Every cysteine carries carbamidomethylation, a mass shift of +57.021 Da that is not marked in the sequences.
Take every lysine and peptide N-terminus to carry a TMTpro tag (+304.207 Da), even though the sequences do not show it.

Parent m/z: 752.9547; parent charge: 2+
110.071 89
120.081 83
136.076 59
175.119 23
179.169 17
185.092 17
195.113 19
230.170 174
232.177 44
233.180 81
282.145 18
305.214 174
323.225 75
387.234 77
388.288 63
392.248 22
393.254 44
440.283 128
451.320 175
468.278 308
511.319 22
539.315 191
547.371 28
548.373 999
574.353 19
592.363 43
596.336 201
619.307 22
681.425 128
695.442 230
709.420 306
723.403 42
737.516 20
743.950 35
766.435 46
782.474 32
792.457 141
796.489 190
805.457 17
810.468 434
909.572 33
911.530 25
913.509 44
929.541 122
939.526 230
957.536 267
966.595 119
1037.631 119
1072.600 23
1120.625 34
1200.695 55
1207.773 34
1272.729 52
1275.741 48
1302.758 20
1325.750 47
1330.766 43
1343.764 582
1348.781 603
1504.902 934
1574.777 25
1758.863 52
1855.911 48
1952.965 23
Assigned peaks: y1 at 451.320, y2 at 548.373, y3 at 695.442, y4 at 796.489, y5 at 909.572, y6 at 966.595, y7 at 1037.631, b1 at 468.278, b2 at 539.315, b3 at 596.336, b4 at 709.420, b5 at 810.468, b6 at 957.536, b5-H2O at 792.457, b6-H2O at 939.526, a1 at 440.283, a2 at 511.319, a4 at 681.425, a5 at 782.474, a6 at 929.541, p-H2O 2+ at 743.950, p at 1504.902, imm F at 120.081, imm Y at 136.076, intact tag at 305.214
Likeliest peptide: YAGLTFPK (99%)
Mods: only the fixed ones | Molecular formula: C60[13C]14H115N11[15N]4O17 | Calculated mass: 1503.8946 Da | Share of listed intensity explained: 67% | Bond coverage: 7 of 7 | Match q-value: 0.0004 | Protein: Mitogen-activated protein kinase 10 (Mapk10, P49187) | Protein positions: 304-311 | Neutral mass: 1503.895 Da

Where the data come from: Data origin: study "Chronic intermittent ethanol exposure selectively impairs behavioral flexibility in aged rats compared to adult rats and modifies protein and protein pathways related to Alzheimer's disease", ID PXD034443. organism=Rattus norvegicus. Experimental condition: material: hippocampus; time: young adult (8 weeks old at start); tmt mix: ethanol gavage and water gavage rats; fraction: 19. Protease for the digest: trypsin. What were the spectra measured on? Q Exactive HF.